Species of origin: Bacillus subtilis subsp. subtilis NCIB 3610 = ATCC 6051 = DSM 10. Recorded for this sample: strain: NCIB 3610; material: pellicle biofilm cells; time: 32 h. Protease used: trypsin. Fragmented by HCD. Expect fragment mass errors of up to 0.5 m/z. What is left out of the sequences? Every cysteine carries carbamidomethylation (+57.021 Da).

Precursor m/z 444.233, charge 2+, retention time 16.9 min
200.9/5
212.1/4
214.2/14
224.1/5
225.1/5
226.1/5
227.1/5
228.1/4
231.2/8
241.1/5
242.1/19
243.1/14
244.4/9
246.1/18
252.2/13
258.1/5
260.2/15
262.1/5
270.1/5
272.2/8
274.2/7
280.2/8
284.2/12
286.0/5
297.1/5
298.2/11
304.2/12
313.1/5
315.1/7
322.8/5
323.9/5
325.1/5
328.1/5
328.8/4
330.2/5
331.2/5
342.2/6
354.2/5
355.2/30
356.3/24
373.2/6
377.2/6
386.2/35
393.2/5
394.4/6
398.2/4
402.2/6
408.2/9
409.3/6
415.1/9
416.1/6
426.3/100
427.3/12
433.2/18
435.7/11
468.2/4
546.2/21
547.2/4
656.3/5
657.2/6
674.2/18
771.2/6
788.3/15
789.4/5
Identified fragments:
304.2 → y2
433.2 → y3
546.2 → y4
674.2 → y5
788.3 → y6
214.2 → b2
342.2 → b3
656.3 → y5-H2O
547.2 → y4 isotope
789.4 → y6 isotope
Interpretation: VNQIEER
Probability: 99%
Alternatives: none in contention
Formula: C36H62N12O14; Bond coverage: 5 of 6; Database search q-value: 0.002; Protein match: DNA mismatch repair protein MutS (mutS, P49849); Location: 302-308; Precursor neutral mass: 886.451 Da